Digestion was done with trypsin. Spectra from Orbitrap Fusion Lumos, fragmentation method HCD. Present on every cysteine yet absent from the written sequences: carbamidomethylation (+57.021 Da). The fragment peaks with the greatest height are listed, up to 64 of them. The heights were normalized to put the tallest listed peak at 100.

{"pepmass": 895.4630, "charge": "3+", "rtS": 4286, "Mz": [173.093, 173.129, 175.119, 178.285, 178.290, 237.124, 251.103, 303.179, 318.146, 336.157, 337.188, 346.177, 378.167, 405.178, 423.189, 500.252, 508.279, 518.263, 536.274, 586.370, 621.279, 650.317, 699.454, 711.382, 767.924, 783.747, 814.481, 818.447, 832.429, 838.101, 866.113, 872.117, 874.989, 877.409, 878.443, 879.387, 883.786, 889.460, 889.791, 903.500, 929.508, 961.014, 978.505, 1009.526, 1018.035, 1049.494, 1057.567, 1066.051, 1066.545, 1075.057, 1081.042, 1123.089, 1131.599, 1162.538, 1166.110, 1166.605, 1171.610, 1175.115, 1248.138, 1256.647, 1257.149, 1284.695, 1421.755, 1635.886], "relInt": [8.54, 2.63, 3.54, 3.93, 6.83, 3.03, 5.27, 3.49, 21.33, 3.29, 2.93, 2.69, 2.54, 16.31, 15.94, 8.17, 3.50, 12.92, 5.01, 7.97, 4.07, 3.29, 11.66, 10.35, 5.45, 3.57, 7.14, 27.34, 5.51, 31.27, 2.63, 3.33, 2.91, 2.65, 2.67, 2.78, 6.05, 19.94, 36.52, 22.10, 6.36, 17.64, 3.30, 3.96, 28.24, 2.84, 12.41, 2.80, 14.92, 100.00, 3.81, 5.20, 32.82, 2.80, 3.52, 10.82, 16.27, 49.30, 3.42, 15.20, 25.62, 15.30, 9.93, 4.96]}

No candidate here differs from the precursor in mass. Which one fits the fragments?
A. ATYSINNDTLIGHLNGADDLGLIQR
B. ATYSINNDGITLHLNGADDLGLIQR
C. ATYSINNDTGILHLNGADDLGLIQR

Selected: B, ATYSINNDGITLHLNGADDLGLIQR.

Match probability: 99%
Interpreted peaks: 175.119: y1+ +R; 303.179: y2+ +Q; 586.370: y5+ +GLI; 699.454: y6+ +L; 814.481: y7+ +D; 929.508: y8+ +D; 1057.567: y10+ +GA; 1171.610: y11+ +N; 1284.695: y12+ +L; 1421.755: y13+ +H; 711.382: y13++; 767.924: y14++ +L; 1635.886: y15+ +T; 818.447: y15++; 874.989: y16++ +I; 903.500: y17++ +G; 961.014: y18++ +D; 1018.035: y19++ +N; 1075.057: y20++ +N; 1131.599: y21++ +I; 1175.115: y22++ +S; 783.747: y22+++; 1256.647: y23++ +Y; 838.101: y23+++; 173.093: b2+ +AT; 336.157: b3+ +Y; 423.189: b4+ +S; 536.274: b5+ +I; 650.317: b6+ +N; 879.387: b8+ +ND; 1049.494: b10+ +GI; 878.443: b17++; 1009.526: y19-NH3++; 1066.051: y20-H2O++; 1066.545: y20-NH3++; 1123.089: y21-NH3++; 1166.110: y22-H2O++; 1166.605: y22-NH3++; 1248.138: y23-NH3++; 318.146: b3-H2O+; 405.178: b4-H2O+; 518.263: b5-H2O+; 508.279: a5+; 889.460: prec-H2O+++; 889.791: prec-NH3+++; 251.103: int(YS); 1257.149: y23++ isotope